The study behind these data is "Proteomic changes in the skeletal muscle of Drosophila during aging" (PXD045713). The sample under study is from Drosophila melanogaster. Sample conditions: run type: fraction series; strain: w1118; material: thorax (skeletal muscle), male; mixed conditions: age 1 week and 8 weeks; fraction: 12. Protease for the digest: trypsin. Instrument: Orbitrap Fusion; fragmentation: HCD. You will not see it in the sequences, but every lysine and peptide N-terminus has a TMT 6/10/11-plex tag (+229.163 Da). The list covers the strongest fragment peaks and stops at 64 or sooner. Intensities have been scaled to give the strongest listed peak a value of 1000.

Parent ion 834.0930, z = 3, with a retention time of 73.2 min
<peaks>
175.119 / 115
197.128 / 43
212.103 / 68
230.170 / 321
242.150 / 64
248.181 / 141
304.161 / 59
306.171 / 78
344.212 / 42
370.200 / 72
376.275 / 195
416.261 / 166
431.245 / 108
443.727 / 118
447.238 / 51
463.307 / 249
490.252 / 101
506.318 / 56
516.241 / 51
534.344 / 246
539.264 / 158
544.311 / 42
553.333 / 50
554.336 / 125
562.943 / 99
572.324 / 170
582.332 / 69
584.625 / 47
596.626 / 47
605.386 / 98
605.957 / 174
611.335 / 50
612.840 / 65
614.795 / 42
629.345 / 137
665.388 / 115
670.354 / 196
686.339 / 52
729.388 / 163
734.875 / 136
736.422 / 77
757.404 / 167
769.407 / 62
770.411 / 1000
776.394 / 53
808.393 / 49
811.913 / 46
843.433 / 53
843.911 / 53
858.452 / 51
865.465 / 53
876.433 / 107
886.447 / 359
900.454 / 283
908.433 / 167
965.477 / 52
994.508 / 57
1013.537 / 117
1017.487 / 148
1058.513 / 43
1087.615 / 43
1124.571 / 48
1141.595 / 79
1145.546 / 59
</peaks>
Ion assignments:
m/z 886.447: b7
m/z 230.170: intact tag
m/z 900.454: y8
m/z 757.404: b6
m/z 416.261: y3
m/z 729.388: y6
m/z 1017.487: b8
m/z 629.345: b5
m/z 1013.537: y9
m/z 175.119: y1
m/z 431.245: b3
m/z 1141.595: y10
m/z 1145.546: b9
m/z 843.433: y7
m/z 858.452: a7
m/z 611.335: b5-H2O
m/z 1124.571: y10-NH3
Candidates:
1. GSGPTQEMQTLQLGNPTDLQR	near certain
Monoisotopic mass: 2499.2590 Da
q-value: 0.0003
Source protein: Chaoptin (chp, P12024)
Taxon: Drosophila melanogaster
Measured neutral mass: 2499.257 Da
Order not fixed by the main ion series: G1-G3, P4-T5, T10-L11, P16-D18, L19-Q20